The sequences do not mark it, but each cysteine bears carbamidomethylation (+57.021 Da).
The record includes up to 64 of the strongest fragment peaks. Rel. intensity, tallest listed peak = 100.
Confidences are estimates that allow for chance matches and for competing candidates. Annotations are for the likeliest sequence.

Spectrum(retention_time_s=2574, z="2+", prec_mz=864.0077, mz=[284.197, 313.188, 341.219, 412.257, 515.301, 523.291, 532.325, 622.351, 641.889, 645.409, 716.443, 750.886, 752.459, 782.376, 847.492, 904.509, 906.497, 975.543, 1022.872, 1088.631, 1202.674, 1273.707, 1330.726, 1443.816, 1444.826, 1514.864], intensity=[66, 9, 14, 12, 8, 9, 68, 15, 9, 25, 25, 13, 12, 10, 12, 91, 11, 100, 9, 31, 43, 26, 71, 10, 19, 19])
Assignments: 532.325 y4, 645.409 y5 +L, 716.443 y6 +A, 847.492 y7 +M, 904.509 y8 +G, 975.543 y9 +A, 1088.631 y10 +L, 1202.674 y11 +N, 1273.707 y12 +A, 1330.726 y13 +G, 1443.816 y14 +L, 1514.864 y15 +A, 284.197 b3 +VLA, 752.459 b8, 515.301 y4-NH3, 622.351 b7-NH3, 313.188 internal ALGA
Candidate: VLALGANLAGMALPLFR
Certainty: secure, 99%
Mods: none; Molecular formula: C80H135N21O19S; Mass error: +2.6 ppm; Cleavages seen: 12 of 16; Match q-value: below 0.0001; Source protein: Isopentenyl-diphosphate delta-isomerase (fni, A0AAE6G325); Location: 282-298; Measured neutral mass: 1726.001 Da; Order not shown by the fragments: V1-L2, P14-R17

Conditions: The specimen is from Myxococcus xanthus. Proteins were proteolysed with trypsin. Peptides were fragmented with HCD and the spectra were recorded on Orbitrap Exploris 480.